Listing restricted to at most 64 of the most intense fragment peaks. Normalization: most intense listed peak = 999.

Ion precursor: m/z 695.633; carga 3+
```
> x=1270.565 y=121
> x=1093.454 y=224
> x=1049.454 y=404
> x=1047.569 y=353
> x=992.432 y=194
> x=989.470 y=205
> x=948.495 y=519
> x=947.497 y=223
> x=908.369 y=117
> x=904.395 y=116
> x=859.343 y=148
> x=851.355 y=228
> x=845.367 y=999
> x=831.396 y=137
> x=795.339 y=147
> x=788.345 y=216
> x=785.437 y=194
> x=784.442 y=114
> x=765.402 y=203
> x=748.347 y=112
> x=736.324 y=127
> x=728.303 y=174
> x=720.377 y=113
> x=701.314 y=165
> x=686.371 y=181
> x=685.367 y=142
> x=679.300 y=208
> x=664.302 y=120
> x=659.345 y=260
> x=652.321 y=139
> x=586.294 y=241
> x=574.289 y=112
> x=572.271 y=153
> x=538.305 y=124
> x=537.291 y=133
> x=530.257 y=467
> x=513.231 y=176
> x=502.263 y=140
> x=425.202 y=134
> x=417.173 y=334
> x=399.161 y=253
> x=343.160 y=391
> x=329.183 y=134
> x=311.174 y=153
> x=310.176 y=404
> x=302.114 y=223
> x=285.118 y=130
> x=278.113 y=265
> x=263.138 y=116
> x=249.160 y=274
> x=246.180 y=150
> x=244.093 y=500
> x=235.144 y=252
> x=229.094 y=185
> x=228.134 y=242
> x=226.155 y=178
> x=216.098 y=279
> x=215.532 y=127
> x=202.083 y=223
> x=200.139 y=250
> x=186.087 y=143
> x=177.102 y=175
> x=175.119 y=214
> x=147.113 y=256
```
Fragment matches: 147.113 (y_1 +K) | 310.176 (y_2 +Y) | 425.202 (y_3 +D) | 572.271 (y_4 +F) | 701.314 (y_5 +E) | 788.345 (y_6 +S) | 845.367 (y_7 +G) | 992.432 (y_8 +F) | 1049.454 (y_9 +G) | 679.300 (b_7) | 736.324 (b_8 +G) | 851.355 (b_9 +D) | 908.369 (b_10 +G) | 1093.454 (b_12 +QG) | 417.173 (b_9-H2O++) | 186.087 (internal GAG) | 244.093 (internal N[Deamidated]GA)
Call: KSGYN[Deamidated]GAGDGQGFGSEFDYK
Estimated probability: 90%
PTMs: deamidation on N5
Chemical formula: C91H125N23O34
Cleavages seen: 13 of 19
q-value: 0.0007
Organism: Ectocarpus siliculosus
Observed mass: 2083.877 Da

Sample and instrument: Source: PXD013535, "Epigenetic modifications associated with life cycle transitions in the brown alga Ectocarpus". Sample origin: Ectocarpus siliculosus. Experimental condition: strain: Ec32; material: histones from isolated nuclei; extract: acid-extracted histones, SDS-PAGE gel band, protease digest. Peptides were generated by digestion with trypsin. Note that the data were acquired on Q Exactive HF-X with HCD fragmentation.